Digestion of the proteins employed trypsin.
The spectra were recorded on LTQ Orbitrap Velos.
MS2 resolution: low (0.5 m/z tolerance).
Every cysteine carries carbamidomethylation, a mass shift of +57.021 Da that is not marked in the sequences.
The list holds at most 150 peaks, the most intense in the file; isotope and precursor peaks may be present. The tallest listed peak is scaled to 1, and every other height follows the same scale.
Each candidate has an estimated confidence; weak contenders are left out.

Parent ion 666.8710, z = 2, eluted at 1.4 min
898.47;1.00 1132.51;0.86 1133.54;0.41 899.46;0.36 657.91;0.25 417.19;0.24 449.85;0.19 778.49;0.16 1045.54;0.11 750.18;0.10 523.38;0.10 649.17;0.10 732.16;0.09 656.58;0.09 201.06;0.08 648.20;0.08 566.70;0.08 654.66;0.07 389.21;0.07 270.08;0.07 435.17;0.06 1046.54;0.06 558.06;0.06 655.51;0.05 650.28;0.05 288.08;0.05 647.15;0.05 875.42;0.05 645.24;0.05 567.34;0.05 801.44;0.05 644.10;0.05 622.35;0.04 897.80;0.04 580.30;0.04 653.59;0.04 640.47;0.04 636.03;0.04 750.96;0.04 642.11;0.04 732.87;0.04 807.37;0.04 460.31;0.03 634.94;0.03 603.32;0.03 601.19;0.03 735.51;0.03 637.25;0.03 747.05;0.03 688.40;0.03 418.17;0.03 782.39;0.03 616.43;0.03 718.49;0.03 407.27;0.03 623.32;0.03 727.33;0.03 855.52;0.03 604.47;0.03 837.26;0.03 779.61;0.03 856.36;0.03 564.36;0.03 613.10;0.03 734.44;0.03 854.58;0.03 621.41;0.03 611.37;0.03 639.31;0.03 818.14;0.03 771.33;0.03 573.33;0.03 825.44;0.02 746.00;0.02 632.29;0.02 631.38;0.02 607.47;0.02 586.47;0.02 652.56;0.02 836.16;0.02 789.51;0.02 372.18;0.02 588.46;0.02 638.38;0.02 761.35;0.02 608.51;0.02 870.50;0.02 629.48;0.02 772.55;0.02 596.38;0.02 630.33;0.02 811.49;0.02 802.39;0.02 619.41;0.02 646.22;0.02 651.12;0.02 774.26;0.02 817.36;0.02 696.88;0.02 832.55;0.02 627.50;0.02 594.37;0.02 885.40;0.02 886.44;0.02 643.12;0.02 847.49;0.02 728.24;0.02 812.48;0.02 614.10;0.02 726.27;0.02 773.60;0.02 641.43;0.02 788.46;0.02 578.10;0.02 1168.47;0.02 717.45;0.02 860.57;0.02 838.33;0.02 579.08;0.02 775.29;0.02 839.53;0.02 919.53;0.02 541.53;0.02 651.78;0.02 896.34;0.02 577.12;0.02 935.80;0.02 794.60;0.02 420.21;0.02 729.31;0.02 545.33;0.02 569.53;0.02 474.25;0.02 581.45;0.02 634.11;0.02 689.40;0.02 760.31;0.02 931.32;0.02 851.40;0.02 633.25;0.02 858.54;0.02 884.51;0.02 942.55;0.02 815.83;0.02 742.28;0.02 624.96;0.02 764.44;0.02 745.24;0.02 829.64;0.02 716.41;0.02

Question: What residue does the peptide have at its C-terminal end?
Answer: Lysine, symbol K.

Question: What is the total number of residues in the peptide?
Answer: Number of residues: 12.

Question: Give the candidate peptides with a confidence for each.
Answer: TVSFPIDIEALK 99%

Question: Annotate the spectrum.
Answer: 201.06 [b2], 270.08 [b3-H2O], 288.08 [b3], 417.19 [b4-H2O], 418.17 [b4-H2O 13C], 435.17 [b4], 449.85 [y8^2+], 460.31 [y4], 523.38 [y9^2+], 573.33 [y5], 645.24 [b6], 646.22 [b6 13C], 657.91 [prec-H2O^2+], 688.40 [y6], 689.40 [y6 13C], 801.44 [y7], 802.39 [y7 13C], 898.47 [y8], 899.46 [y8 13C], 1045.54 [y9], 1046.54 [y9 13C], 1132.51 [y10], 1133.54 [y10 13C]

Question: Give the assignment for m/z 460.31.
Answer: The ion at m/z 460.31 is y4, corresponding to the last 4 residues (EALK), charge 1+.

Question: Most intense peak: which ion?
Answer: m/z 898.47 is y8: the last 8 residues (PIDIEALK), charge 1+.

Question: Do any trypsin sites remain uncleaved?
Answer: None present.